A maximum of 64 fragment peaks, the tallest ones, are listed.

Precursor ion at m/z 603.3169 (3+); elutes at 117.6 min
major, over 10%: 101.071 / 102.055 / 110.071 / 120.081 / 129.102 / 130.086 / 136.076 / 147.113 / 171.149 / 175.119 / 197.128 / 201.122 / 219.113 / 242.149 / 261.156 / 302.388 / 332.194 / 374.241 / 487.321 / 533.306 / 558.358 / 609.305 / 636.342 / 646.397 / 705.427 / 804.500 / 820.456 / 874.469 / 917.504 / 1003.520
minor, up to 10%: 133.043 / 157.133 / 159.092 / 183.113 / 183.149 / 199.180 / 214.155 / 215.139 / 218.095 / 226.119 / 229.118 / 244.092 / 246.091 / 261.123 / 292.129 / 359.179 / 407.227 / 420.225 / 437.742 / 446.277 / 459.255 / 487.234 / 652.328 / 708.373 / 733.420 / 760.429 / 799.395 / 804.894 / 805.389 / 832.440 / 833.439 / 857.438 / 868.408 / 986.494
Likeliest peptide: NMLQYQLPSSLSSLAR 99%
Modifications: none
Monoisotopic mass: 1806.9298 Da
Precursor error: -0.5 ppm
Explained intensity: 21%
Cleavages seen: 10 of 15
Observed mass: 1806.929 Da
Order taken from the database: N1-M2, Y5-L7, S13-A15
Interpreted peaks:
m/z 136.08: imm. Y
m/z 917.50: y9
m/z 533.31: y5
m/z 175.12: y1
m/z 646.40: y6
m/z 820.46: y8
m/z 101.07: imm. Q
m/z 733.42: y7
m/z 459.26: y9++
m/z 487.23: b4
m/z 218.10: a2
m/z 359.18: b3
m/z 446.28: y4
m/z 246.09: b2
Probably mixed in: KYQILNNEVFAILNK (3+), giving y1 147.11, y2 261.16, y3 374.24, b3 420.23, y4 487.32, y5 558.36, y6 705.43, b6 760.43, y7 804.50, b7 874.47, b8 1003.52

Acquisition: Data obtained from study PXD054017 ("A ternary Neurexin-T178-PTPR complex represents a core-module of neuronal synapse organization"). Species in the dataset: Mus musculus and Rattus norvegicus. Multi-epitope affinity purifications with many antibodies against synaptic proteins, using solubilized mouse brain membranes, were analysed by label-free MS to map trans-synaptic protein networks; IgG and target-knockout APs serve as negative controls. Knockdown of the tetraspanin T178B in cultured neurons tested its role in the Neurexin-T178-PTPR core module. Sample details: material: brain membrane fraction; treatment: none (input membranes); method: Q Exactive HF-X, HCD top25. Proteolysis was carried out with trypsin. The method of fragmentation was HCD.